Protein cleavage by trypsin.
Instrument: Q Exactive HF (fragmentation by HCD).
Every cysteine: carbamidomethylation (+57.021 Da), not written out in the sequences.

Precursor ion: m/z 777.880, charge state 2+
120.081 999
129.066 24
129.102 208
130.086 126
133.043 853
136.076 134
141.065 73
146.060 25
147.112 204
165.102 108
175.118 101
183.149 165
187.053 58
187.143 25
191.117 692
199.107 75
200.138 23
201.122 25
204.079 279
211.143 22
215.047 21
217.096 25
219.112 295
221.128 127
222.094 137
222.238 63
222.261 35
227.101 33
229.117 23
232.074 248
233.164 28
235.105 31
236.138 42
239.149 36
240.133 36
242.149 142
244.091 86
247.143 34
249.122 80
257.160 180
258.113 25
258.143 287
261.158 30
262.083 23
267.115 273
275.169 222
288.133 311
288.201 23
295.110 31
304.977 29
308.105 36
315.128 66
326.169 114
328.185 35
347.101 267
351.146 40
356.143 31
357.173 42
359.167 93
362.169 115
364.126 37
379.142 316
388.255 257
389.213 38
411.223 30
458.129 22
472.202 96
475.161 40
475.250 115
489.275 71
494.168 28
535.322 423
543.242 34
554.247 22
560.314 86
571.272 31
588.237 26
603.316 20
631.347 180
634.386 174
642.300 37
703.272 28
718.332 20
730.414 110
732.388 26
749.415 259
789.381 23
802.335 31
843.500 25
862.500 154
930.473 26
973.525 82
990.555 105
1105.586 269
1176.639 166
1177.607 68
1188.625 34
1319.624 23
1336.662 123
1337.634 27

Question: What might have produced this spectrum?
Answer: AFCADQLDVFLQK (prob. 99%)

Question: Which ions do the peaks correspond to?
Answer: 120.081 is F immonium | 129.102 is y1-H2O | 130.086 is y1-NH3 | 133.043 is C(cam) immonium | 147.112 is y1 | 191.117 is a2 | 201.122 is internal LD-CO | 204.079 is internal CA-CO | 219.112 is b2 | 229.117 is internal LD | 232.074 is internal CA | 233.164 is internal FL-CO | 242.149 is internal QL | 244.091 is internal DQ | 247.143 is internal VF | 257.160 is y2-H2O | 258.143 is y2-NH3 | 261.158 is internal FL | 275.169 is y2 | 308.105 is internal FC | 315.128 is internal ADQ | 328.185 is internal LDV | 347.101 is internal CAD | 351.146 is a3 | 357.173 is internal DQL | 362.169 is internal DVF | 379.142 is b3 | 388.255 is y3 | 472.202 is internal DQLD | 475.161 is internal CADQ | 475.250 is internal LDVF | 494.168 is internal FCAD | 535.322 is y4 | 634.386 is y5 | 732.388 is y6-NH3 | 749.415 is y6 | 862.500 is y7 | 973.525 is y8-NH3 | 990.555 is y8 | 1105.586 is y9 | 1319.624 is y11-NH3 | 1336.662 is y11

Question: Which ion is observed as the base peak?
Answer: Identity of m/z 120.081: F immonium - the immonium ion of phenylalanine.

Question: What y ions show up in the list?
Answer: y1, y2, y3, y4, y5, y6, y7, y8, y9 and y11.

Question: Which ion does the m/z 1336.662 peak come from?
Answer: The m/z 1336.662 peak is y11, meaning the last 11 residues (CADQLDVFLQK), charge 1+.

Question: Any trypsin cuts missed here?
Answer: The peptide contains none.